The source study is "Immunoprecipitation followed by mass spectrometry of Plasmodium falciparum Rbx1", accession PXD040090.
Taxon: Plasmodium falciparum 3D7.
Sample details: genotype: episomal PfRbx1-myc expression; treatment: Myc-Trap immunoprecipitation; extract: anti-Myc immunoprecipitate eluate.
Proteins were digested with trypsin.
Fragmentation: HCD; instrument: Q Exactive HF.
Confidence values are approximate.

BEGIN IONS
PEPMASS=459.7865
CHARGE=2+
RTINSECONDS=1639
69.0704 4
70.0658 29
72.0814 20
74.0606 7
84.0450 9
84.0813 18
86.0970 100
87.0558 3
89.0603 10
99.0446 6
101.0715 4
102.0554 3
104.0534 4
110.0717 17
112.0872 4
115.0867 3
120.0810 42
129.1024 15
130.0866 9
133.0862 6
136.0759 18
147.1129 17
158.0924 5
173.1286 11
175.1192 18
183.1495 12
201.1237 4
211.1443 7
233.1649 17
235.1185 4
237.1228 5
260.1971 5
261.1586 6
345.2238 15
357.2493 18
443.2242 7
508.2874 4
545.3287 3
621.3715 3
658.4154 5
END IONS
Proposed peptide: IFISTPLK
Assignment confidence: 98%
Mods: none; Share of listed intensity explained: 66%; Bonds covered: 5 of 7; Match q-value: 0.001; Source protein: RNA helicase (PF3D7_0209800, Q9TY94); Residues: 245-252
Explained peaks: imm. L/I = 86.0970, imm. F = 120.0810, imm. P = 70.0658, y3 = 357.2493, imm. K-NH3 = 84.0813, a2 = 233.1649, y1 = 147.1129, y1-H2O = 129.1024, internal-PL-CO = 183.1495, internal-IS-CO = 173.1286, y1-NH3 = 130.0866, imm. T = 74.0606, internal-PL = 211.1443, b2 = 261.1586, y2 = 260.1971, y6 = 658.4154, internal-IS = 201.1237, y5 = 545.3287